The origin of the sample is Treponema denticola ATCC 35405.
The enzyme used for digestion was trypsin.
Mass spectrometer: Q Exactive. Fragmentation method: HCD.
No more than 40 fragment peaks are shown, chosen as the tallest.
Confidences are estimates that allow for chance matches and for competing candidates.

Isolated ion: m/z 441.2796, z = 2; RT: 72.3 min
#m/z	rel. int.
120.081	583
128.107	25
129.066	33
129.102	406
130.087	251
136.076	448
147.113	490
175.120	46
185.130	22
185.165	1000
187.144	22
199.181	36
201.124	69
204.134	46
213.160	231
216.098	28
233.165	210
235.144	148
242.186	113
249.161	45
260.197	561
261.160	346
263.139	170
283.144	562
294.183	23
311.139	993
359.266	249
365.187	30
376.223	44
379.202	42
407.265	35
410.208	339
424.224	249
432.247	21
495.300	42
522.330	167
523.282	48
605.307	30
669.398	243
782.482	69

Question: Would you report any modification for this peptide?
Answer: Modifications to report: none.

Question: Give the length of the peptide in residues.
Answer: Residue count: 7.

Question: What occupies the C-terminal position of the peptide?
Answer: Lysine, written K.

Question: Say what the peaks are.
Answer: 120.08 = imm. F, 129.10 = y1-H2O, 130.09 = y1-NH3, 136.08 = imm. Y, 147.11 = y1, 185.17 = a2, 213.16 = b2, 233.17 = internal LF-CO, 235.14 = internal YV-CO, 242.19 = y2-H2O, 260.20 = y2, 261.16 = internal LF, 263.14 = internal YV, 283.14 = internal FY-CO, 311.14 = internal FY, 359.27 = y3, 376.22 = internal YVL, 410.21 = internal FYV, 424.22 = internal LFY, 522.33 = y4, 669.40 = y5, 782.48 = y6

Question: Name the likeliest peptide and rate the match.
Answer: {"VLFYVLK": "99%"}

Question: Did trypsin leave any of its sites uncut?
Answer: Zero missed sites.

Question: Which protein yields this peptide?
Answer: Arginine--tRNA ligase (argS, Q73P28), residues 357 to 363.